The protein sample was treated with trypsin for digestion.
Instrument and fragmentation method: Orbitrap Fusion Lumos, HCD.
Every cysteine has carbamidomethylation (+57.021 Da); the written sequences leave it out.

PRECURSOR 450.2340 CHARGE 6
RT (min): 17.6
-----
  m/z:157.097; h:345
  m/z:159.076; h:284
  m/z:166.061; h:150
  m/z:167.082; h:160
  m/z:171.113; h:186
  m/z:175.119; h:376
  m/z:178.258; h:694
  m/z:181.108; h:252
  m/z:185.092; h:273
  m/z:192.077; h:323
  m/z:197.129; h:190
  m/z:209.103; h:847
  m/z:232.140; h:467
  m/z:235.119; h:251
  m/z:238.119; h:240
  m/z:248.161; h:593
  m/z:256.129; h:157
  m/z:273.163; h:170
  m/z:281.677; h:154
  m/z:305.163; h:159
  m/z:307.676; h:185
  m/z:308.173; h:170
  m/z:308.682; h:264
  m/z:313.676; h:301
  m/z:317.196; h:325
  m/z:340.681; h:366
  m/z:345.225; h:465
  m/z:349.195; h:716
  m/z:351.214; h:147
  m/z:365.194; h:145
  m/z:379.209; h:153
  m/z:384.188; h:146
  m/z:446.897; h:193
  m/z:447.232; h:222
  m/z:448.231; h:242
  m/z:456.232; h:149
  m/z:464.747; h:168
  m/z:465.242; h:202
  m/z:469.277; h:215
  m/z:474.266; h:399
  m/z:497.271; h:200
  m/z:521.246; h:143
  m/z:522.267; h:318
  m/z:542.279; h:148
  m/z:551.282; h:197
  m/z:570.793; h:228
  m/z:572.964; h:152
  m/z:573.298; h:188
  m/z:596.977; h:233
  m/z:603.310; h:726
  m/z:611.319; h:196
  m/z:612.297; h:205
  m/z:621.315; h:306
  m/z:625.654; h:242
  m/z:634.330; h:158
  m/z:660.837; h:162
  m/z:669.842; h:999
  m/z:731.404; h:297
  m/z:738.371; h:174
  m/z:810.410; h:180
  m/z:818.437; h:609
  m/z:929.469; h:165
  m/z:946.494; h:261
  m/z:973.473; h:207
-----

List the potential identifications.
1. AHKM[Oxidation]QLPSAAGLHPTGHQSKEELGR	confident, 99%

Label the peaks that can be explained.
157.097 = int. PS-CO, 159.076 = int. SA, 167.082 = int. PS-H2O, 171.113 = int. GL, 175.119 = y1, 181.108 = a2, 185.092 = int. PS, 209.103 = b2, 232.140 = y2, 235.119 = int. HP, 238.119 = int. PSA-H2O, 256.129 = int. PSA, 308.173 = int. GLH, 345.225 = y3, 379.209 = int. AGLH, 384.188 = int. PSAAG, 446.897 = y12+++, 447.232 = prec-H2O^6, 464.747 = y8-H2O++, 465.242 = y8-NH3++, 474.266 = y4, 497.271 = int. PSAAGL, 521.246 = int. PTGHQ, 542.279 = y9++, 570.793 = y10++, 572.964 = y16+++, 573.298 = y16+++ isotope, 603.310 = y5, 611.319 = b12++, 612.297 = b5, 621.315 = y11++, 625.654 = y18+++, 660.837 = y12-H2O++, 669.842 = y12++, 731.404 = y6, 738.371 = y13++, 818.437 = y7, 929.469 = y8-NH3, 946.494 = y8

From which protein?
Ribosome biogenesis regulatory protein homolog (RRS1, Q15050), residues 196 to 220.

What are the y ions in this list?
y1, y2, y3, y4, y5, y6, y7, y8, y9, y10, y11, y12, y13, y16 and y18.

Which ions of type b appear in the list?
b2, b5 and b12.

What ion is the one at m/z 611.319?
The ion at m/z 611.319 is b12++, corresponding to the first 12 residues (AHKMQLPSAAGL), charge 2+.